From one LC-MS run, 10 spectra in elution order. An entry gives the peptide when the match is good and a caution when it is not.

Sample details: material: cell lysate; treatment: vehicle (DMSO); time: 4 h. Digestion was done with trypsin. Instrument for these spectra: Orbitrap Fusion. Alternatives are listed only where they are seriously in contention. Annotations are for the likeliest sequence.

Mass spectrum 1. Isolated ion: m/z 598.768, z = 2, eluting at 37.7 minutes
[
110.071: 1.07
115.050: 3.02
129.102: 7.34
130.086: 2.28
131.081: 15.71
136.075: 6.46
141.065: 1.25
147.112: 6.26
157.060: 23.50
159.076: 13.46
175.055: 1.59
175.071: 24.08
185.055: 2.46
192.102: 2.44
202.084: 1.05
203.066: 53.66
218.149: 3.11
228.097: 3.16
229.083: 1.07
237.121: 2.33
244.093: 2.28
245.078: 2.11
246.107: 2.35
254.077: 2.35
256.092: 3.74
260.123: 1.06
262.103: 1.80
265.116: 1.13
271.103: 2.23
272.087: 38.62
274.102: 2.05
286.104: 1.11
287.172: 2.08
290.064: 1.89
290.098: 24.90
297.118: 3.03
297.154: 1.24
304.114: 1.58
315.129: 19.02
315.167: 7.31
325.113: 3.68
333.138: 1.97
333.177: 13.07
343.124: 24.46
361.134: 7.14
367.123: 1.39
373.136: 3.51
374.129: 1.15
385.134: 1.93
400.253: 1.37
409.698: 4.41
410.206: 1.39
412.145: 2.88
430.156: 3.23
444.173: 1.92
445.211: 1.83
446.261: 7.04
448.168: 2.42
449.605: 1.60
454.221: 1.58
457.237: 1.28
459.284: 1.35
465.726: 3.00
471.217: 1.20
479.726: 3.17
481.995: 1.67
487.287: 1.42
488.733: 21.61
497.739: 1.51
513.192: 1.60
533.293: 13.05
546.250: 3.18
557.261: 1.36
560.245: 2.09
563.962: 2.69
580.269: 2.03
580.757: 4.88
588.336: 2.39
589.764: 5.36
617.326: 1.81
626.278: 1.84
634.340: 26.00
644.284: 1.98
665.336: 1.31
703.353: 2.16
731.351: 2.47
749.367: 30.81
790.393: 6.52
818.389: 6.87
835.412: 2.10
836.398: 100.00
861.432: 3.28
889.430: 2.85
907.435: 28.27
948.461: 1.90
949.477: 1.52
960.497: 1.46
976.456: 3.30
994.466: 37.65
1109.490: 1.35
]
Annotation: 147.112 -> y1 +K | 218.149 -> y2 +A | 333.177 -> y3 +S[Formyl] | 446.261 -> y4 +I | 533.293 -> y5 +S | 634.340 -> y6 +T | 749.367 -> y7 +D | 836.398 -> y8 +S | 907.435 -> y9 +A | 454.221 -> y9++ | 994.466 -> y10 +S | 497.739 -> y10++ | 1109.490 -> y11 +D | 203.066 -> b2 +SD | 290.098 -> b3 +S | 361.134 -> b4 +A | 448.168 -> b5 +S | 129.102 -> y1-H2O | 130.086 -> y1-NH3 | 315.167 -> y3-H2O | 731.351 -> y7-H2O | 818.389 -> y8-H2O | 409.698 -> y8-H2O++ | 889.430 -> y9-H2O | 445.211 -> y9-H2O++ | 976.456 -> y10-H2O | 488.733 -> y10-H2O++ | 546.250 -> y11-H2O++ | 185.055 -> b2-H2O | 272.087 -> b3-H2O | 343.124 -> b4-H2O | 430.156 -> b5-H2O | 175.071 -> a2 | 262.103 -> a3 | 333.138 -> a4 | 589.764 -> parent-H2O++ | 131.081 -> int(SA-CO) | 141.065 -> int(SA-H2O) | 159.076 -> int(SA) | 228.097 -> int(SAS-H2O) | 246.107 -> int(SAS) | 256.092 -> int(DSA-H2O) | 274.102 -> int(DSA) | 286.104 -> int(SDT-H2O) | 304.114 -> int(SDT)
Top candidate: SDSASDTSIS[Formyl]AK 90%
Protein match: Cell wall-binding repeat protein (CLOSTASPAR_06705, C0DBP8)

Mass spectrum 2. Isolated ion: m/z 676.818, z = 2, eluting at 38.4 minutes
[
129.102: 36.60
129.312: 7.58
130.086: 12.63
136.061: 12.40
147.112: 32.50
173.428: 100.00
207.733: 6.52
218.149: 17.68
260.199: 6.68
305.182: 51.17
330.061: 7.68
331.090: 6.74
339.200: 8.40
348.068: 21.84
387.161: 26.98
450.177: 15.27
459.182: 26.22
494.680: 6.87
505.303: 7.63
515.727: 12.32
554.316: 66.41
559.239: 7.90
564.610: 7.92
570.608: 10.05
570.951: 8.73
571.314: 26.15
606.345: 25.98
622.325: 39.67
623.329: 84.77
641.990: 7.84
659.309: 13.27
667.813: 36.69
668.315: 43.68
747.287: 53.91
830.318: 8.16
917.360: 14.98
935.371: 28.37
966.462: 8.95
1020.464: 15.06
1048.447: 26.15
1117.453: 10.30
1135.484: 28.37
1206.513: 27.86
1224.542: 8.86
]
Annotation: 147.112 -> y1 +K | 218.149 -> y2 +A | 305.182 -> y3 +S | 505.303 -> y5 +SI | 606.345 -> y6 +T | 966.462 -> y10 | 387.161 -> b3 +RS[Formyl]D | 747.287 -> b7 | 935.371 -> b9 +TS | 1048.447 -> b10 +I | 1135.484 -> b11 +S | 1206.513 -> b12 +A | 129.102 -> y1-H2O | 130.086 -> y1-NH3 | 830.318 -> b8-H2O | 917.360 -> b9-H2O | 459.182 -> b9-H2O++ | 515.727 -> b10-H2O++ | 559.239 -> b11-H2O++ | 667.813 -> parent-H2O++ | 668.315 -> parent-H2O++ isotope
Top candidate: RS[Formyl]DSASDTSISAK 55%; alternatively [Formyl]-RSDSASDTSISAK 25%

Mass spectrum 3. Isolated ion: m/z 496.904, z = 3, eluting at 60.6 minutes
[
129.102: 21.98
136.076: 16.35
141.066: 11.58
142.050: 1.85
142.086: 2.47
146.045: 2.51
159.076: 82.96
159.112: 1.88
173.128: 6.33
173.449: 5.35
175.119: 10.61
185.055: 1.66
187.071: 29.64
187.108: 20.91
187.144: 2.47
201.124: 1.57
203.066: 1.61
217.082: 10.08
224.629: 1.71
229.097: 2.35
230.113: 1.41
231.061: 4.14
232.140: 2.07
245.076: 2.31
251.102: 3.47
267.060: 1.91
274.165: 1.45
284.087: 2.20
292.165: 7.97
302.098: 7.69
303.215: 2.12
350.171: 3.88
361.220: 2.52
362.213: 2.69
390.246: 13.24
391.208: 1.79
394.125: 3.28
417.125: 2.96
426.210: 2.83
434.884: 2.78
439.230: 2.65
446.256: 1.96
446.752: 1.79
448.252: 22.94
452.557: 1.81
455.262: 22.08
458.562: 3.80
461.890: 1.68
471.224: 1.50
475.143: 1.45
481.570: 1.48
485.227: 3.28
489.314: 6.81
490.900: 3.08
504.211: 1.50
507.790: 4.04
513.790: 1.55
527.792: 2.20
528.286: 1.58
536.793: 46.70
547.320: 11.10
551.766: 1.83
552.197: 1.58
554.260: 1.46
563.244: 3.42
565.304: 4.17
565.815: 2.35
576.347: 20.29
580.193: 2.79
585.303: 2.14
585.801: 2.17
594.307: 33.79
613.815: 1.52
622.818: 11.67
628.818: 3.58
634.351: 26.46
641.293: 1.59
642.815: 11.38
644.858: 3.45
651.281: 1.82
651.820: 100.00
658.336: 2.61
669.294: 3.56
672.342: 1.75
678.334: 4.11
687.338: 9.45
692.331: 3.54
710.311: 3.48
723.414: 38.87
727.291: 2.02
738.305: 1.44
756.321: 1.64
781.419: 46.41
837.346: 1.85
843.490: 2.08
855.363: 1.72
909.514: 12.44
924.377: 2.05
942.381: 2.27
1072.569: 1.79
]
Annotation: 175.119 -> y1 +R | 361.220 -> y2 +K[Carboxymethyl] | 448.252 -> y3 +S | 224.629 -> y3++ | 547.320 -> y4 +V | 274.165 -> y4++ | 634.351 -> y5 +S | 781.419 -> y6 +F | 909.514 -> y7 +K | 455.262 -> y7++ | 1072.569 -> y8 +Y | 536.793 -> y8++ | 594.307 -> y9++ +D | 651.820 -> y10++ +D | 434.884 -> y10+++ | 687.338 -> y11++ +A | 458.562 -> y11+++ | 187.071 -> b2 +DA | 302.098 -> b3 +D | 417.125 -> b4 +D | 580.193 -> b5 +Y | 942.381 -> b8 +KFS | 446.256 -> y7-H2O++ | 446.752 -> y7-NH3++ | 527.792 -> y8-H2O++ | 585.303 -> y9-H2O++ | 642.815 -> y10-H2O++ | 678.334 -> y11-H2O++ | 284.087 -> b3-H2O | 837.346 -> b7-H2O | 924.377 -> b8-H2O | 159.076 -> a2 | 552.197 -> a5 | 490.900 -> parent-H2O+++ | 159.112 -> int(SV-CO) | 187.108 -> int(SV) | 203.066 -> int(DD-CO) | 231.061 -> int(DD) | 292.165 -> int(YK) | 394.125 -> int(DDY) | 554.260 -> int(DYKF) | 136.076 -> imm Y | 585.801 -> y9-H2O++ isotope
Top candidate: DADDYKFSVSK[Carboxymethyl]R 75%

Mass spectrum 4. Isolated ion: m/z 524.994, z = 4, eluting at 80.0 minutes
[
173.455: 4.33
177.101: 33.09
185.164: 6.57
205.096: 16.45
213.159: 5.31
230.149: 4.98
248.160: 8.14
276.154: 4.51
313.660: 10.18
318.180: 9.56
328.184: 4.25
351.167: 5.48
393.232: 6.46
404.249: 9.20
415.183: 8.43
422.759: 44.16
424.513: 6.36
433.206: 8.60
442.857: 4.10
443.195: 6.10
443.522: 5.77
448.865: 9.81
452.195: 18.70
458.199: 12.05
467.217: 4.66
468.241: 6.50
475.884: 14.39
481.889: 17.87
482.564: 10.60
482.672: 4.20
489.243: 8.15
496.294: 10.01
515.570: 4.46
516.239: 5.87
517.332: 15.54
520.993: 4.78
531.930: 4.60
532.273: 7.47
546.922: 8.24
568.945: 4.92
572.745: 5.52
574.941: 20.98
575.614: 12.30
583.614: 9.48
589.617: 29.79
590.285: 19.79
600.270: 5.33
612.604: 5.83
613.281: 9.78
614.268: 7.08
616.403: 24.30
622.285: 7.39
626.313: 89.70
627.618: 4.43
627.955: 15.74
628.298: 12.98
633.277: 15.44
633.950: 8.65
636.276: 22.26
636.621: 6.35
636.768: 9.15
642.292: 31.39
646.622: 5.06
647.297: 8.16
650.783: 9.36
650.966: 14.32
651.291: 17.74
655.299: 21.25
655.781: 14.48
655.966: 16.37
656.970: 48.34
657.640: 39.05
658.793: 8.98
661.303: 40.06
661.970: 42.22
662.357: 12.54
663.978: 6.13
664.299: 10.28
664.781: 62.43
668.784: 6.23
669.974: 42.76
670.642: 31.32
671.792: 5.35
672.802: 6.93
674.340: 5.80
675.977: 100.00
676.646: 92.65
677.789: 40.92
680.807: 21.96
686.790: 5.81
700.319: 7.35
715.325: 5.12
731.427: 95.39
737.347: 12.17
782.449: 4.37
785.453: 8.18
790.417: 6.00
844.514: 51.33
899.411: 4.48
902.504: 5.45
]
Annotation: 248.160 -> y2 +TK | 468.241 -> y4 +GY | 626.313 -> y6 +TG | 313.660 -> y6++ | 627.955 -> y16+++ | 656.970 -> y17+++ +S | 675.977 -> y18+++ +G | 636.276 -> b11++ | 686.790 -> b12++ +T | 230.149 -> y2-H2O | 677.789 -> b12-H2O++
Top candidate: AGSDERYQVVQTVTGGYTK, carrying a calcium ion in place of two protons (+37.947 Da) at an undetermined site 30%

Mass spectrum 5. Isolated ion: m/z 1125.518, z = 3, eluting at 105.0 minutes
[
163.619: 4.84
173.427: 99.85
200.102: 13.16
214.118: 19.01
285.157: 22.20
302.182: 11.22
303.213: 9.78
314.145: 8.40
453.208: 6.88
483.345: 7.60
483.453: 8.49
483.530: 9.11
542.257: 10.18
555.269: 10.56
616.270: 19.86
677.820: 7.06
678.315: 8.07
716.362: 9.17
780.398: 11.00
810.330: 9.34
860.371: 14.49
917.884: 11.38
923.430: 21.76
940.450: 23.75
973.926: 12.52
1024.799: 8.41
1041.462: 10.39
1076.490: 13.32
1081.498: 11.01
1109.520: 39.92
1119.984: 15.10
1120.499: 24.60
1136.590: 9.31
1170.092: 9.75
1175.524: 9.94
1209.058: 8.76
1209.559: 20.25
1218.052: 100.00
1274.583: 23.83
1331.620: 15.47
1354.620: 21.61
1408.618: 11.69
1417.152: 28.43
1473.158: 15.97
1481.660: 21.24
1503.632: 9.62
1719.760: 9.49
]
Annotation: 303.213 -> y2 +KR | 1109.520 -> y10 | 555.269 -> y10++ | 1354.620 -> y13 +GST | 677.820 -> y13++ | 1719.760 -> y16 +YSD | 860.371 -> y16++ | 917.884 -> y17++ +D | 1076.490 -> y20++ +AFV | 1119.984 -> y21++ +S | 1218.052 -> y23++ +PV | 1274.583 -> y24++ +L | 1331.620 -> y25++ +N | 1417.152 -> y27++ +GN | 1481.660 -> y28++ +E | 214.118 -> b2 +VN | 285.157 -> b3 +A | 542.257 -> b5 +QE | 940.450 -> b9 | 1136.590 -> b11 +PV | 1209.058 -> y23-H2O++ | 1209.559 -> y23-NH3++ | 1408.618 -> y27-NH3++ | 1473.158 -> y28-NH3++ | 810.330 -> b8-NH3 | 923.430 -> b9-NH3 | 200.102 -> int(AQ) | 314.145 -> int(NAQ)
Top candidate: VNAQEGNNLPVSAFVDYSDGSTPSGSS[Formyl]AYEKR 15%; alternatively VNAQEGNNLPVSAFVDYSDGSTPSGS[Formyl]SAYEKR 10%; alternatively VNAQEGNNLPVSAFVDYSDGSTPS[Formyl]GSSAYEKR 10%

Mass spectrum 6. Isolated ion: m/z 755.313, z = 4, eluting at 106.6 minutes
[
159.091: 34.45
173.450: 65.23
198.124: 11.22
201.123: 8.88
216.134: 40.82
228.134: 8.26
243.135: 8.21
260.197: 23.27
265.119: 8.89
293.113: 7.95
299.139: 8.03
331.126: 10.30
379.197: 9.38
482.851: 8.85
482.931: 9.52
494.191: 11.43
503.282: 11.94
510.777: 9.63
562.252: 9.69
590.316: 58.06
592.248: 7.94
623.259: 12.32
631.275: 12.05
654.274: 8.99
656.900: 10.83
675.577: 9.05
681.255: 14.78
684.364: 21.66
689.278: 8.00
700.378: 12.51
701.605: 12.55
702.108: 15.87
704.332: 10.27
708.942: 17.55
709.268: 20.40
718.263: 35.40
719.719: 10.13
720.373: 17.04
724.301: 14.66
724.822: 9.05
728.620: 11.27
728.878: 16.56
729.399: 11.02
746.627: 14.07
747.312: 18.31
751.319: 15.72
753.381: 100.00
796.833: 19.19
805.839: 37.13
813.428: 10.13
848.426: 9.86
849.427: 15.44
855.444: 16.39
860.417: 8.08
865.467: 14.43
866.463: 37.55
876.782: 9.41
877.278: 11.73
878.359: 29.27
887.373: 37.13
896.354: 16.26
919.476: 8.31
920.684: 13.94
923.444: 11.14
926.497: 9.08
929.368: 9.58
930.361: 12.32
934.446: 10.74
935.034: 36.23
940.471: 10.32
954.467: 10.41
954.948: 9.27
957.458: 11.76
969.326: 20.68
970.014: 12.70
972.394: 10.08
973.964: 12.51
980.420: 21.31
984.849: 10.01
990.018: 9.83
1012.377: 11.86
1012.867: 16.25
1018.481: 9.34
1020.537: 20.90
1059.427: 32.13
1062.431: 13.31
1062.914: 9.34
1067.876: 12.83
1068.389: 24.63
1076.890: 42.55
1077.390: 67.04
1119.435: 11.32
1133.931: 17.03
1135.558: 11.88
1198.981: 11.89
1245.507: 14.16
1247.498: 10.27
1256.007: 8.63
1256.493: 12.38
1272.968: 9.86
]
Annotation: 260.197 -> y2 +IK | 503.282 -> y4 +NE | 590.316 -> y5 +S | 753.381 -> y6 +Y | 866.463 -> y7 +I | 631.275 -> y11++ | 724.301 -> y13++ +AD | 805.839 -> y14++ +Y | 887.373 -> y15++ +Y | 980.420 -> y16++ +W | 1256.007 -> y21++ | 216.134 -> b2 +SK | 379.197 -> b3 +Y | 623.259 -> b5 +ED | 896.354 -> b8 +GSE | 1059.427 -> b9 +Y | 1245.507 -> b10 +W | 1012.867 -> b17++ | 1076.890 -> b18++ +Q | 243.135 -> y4-H2O++ | 849.427 -> y7-NH3 | 796.833 -> y14-H2O++ | 1247.498 -> y21-NH3++ | 198.124 -> b2-H2O | 878.359 -> b8-H2O | 1067.876 -> b18-H2O++ | 1068.389 -> b18-NH3++ | 265.119 -> int(YE-CO) | 293.113 -> int(YE) | 331.126 -> int(SNE) | 494.191 -> int(YSNE) | 159.091 -> imm W | 1077.390 -> b18++ isotope
Top candidate: SKYEDGSEYWYYADGDGQIYSNEIK and a calcium ion in place of two protons (+37.947 Da), position not fixed by the fragments 90%
Protein match: Cell wall-binding repeat protein (CLOSTASPAR_06705, C0DBP8)

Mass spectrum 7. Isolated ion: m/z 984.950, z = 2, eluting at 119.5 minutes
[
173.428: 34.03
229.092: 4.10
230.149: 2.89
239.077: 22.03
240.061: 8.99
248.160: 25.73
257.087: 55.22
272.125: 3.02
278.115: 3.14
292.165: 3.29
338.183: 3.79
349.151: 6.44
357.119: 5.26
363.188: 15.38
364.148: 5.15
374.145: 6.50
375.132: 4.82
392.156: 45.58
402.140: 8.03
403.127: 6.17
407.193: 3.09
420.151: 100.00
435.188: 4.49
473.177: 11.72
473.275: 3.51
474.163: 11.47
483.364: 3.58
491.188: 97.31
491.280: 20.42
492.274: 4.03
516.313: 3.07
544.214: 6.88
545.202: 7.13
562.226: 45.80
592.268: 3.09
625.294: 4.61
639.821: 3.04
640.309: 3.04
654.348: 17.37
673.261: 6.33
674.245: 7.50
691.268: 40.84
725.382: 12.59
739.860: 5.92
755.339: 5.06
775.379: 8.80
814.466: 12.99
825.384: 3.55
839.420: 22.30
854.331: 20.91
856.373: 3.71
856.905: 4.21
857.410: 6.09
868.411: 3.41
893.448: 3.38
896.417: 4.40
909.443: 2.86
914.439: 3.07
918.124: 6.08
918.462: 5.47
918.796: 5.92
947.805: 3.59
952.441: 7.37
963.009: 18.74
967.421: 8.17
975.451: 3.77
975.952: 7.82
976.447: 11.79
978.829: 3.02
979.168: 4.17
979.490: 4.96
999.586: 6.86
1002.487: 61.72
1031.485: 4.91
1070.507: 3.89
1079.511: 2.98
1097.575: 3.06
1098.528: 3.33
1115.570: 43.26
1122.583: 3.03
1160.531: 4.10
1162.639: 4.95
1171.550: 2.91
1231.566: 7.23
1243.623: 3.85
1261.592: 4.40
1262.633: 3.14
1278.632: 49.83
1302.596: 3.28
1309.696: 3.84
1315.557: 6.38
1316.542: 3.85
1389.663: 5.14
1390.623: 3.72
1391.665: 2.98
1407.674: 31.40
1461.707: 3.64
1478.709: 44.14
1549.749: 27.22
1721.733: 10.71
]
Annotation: 248.160 -> y2 +TK | 363.188 -> y3 +D | 491.280 -> y4 +K | 654.348 -> y5 +Y | 725.382 -> y6 +A | 839.420 -> y7 +N | 1002.487 -> y8 +Y | 1115.570 -> y9 +I | 1278.632 -> y10 +Y | 639.821 -> y10++ | 1407.674 -> y11 +E | 1478.709 -> y12 +A | 739.860 -> y12++ | 1549.749 -> y13 +A | 775.379 -> y13++ | 856.905 -> y14++ +Y | 257.087 -> b2 +[Formyl]-NN | 420.151 -> b3 +Y | 491.188 -> b4 +A | 562.226 -> b5 +A | 691.268 -> b6 +E | 854.331 -> b7 +Y | 967.421 -> b8 +I | 1315.557 -> b11 +YNA | 1721.733 -> b14 +YKD | 230.149 -> y2-H2O | 473.275 -> y4-H2O | 1389.663 -> y11-H2O | 239.077 -> b2-H2O | 240.061 -> b2-NH3 | 402.140 -> b3-H2O | 403.127 -> b3-NH3 | 473.177 -> b4-H2O | 474.163 -> b4-NH3 | 544.214 -> b5-H2O | 545.202 -> b5-NH3 | 673.261 -> b6-H2O | 674.245 -> b6-NH3 | 229.092 -> a2 | 392.156 -> a3 | 975.952 -> parent-H2O++ | 272.125 -> int(AAE) | 278.115 -> int(NY) | 292.165 -> int(YK) | 349.151 -> int(NYA) | 364.148 -> int(AEY) | 407.193 -> int(YKD) | 435.188 -> int(YAAE) | 857.410 -> y14++ isotope | 976.447 -> parent-H2O++ isotope
Top candidate: [Formyl]-NNYAAEYIYNAYKDTK 65%

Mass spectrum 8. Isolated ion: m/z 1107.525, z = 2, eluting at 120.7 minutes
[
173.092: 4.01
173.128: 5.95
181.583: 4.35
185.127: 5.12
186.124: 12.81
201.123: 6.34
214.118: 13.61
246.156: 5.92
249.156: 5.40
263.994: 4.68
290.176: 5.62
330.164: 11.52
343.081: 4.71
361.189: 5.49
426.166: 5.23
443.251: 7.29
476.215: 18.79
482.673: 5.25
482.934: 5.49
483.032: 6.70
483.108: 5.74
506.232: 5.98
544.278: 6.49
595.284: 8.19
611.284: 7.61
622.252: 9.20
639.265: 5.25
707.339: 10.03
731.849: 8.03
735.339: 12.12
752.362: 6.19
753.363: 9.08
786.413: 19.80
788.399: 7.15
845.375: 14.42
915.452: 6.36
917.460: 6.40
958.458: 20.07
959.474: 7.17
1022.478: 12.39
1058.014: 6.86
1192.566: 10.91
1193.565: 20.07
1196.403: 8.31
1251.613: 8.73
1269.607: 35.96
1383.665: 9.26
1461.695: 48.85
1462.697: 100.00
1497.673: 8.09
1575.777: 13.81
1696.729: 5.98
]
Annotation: 246.156 -> y2 +AR | 786.413 -> y7 | 915.452 -> y8 +E | 1193.565 -> y10 +YN[Deamidated] | 1462.697 -> y13 +PTA | 731.849 -> y13++ | 1575.777 -> y14 +L | 788.399 -> y14++ | 214.118 -> b2 +NV | 361.189 -> b3 +F | 476.215 -> b4 +D | 639.265 -> b5 +Y | 752.362 -> b6 +L | 622.252 -> b5-NH3 | 735.339 -> b6-NH3 | 186.124 -> a2 | 611.284 -> a5 | 173.092 -> int(TA) | 426.166 -> int(FDY)
Top candidate: NVFDYLPTAYN[Deamidated]EPTNVEAR 85%

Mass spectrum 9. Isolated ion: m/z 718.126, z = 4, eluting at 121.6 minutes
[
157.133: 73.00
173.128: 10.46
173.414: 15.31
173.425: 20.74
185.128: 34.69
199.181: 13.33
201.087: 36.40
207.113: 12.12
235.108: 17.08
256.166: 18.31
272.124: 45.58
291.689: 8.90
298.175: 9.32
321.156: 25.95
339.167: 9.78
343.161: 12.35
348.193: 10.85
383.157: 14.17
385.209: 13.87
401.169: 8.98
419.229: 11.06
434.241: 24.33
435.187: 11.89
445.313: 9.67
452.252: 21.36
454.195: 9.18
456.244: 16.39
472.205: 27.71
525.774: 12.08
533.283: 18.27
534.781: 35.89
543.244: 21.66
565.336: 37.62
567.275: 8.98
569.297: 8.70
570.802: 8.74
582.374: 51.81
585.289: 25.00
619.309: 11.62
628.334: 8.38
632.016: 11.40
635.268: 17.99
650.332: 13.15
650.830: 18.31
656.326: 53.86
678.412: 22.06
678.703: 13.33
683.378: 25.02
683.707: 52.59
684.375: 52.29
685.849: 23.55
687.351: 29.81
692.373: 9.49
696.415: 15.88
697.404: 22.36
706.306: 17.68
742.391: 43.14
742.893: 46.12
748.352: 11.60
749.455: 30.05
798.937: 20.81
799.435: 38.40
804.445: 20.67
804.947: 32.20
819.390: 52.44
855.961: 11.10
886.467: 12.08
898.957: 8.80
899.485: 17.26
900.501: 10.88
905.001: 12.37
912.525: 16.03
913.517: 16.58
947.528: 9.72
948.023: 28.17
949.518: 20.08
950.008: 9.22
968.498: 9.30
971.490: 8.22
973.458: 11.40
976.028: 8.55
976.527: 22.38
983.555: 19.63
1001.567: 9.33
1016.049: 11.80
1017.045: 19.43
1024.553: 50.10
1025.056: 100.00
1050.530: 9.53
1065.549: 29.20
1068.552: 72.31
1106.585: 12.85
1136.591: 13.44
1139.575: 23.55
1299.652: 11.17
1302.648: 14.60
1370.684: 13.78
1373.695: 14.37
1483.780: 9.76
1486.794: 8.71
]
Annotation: 445.313 -> y4 | 582.374 -> y5 +H | 291.689 -> y5++ | 697.404 -> y6 +N[+0.9840] | 971.490 -> y8 +C[+58.0055]I | 1068.552 -> y9 +P | 534.781 -> y9++ | 1139.575 -> y10 +A | 1302.648 -> y11 +Y | 1373.695 -> y12 +A | 687.351 -> y12++ | 1486.794 -> y13 +I | 900.501 -> y16++ +SLI | 684.375 -> y19+++ +PGP | 185.128 -> b2 +AI | 256.166 -> b3 +A | 385.209 -> b4 +E | 456.244 -> b5 +A | 585.289 -> b6 +E | 656.326 -> b7 +A | 819.390 -> b8 +Y | 973.458 -> b10 +PG | 1017.045 -> y19-H2O++ | 567.275 -> b6-H2O | 157.133 -> a2 | 628.334 -> a7 | 272.124 -> int(AEA) | 298.175 -> int(PSL) | 339.167 -> int(PGPS) | 348.193 -> int(IAY) | 401.169 -> int(AEAE) | 419.229 -> int(IAYA) | 435.187 -> int(AEAY) | 452.252 -> int(PGPSL) | 565.336 -> int(PGPSLI)
Top candidate: AIAEAEAYPGPSLIIAYAPC[+58.0055]IN[+0.9840]HGIKK 85%

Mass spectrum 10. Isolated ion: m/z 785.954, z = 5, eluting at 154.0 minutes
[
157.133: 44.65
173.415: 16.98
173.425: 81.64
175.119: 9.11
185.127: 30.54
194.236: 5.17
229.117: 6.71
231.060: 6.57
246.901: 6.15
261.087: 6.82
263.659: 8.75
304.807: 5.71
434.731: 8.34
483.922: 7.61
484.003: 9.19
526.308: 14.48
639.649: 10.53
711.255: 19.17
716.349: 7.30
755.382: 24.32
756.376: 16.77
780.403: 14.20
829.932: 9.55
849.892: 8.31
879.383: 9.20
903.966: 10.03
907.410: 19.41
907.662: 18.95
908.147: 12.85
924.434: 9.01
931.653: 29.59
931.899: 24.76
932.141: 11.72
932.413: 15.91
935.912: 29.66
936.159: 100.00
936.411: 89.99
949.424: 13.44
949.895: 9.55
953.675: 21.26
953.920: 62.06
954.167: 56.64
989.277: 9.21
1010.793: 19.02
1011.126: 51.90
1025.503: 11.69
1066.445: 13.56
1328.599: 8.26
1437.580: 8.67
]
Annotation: 175.119 -> y1 +R | 526.308 -> y4 +HTI | 263.659 -> y4++ | 755.382 -> y6 +ND | 434.731 -> y7++ +I | 716.349 -> y12++ | 780.403 -> y13++ +K | 829.932 -> y14++ +V | 1328.599 -> y22++ | 924.434 -> y23+++ +D | 1011.126 -> y25+++ +PY | 185.127 -> b2 +LA | 157.133 -> a2
Top candidate: LADDDDLHPYDTEDN[Deamidated]FDQFVKDFATEINDHTIR 50%; alternatively LADDDDLHPYDTEDNFDQFVKDFATEINDHTIR via the M+1 peak 20%; alternatively LADDDDLHPYDTEDNFDQ[Deamidated]FVKDFATEINDHTIR 15%
Protein match: Cell wall-binding repeat protein (CLOSTASPAR_06705, C0DBP8)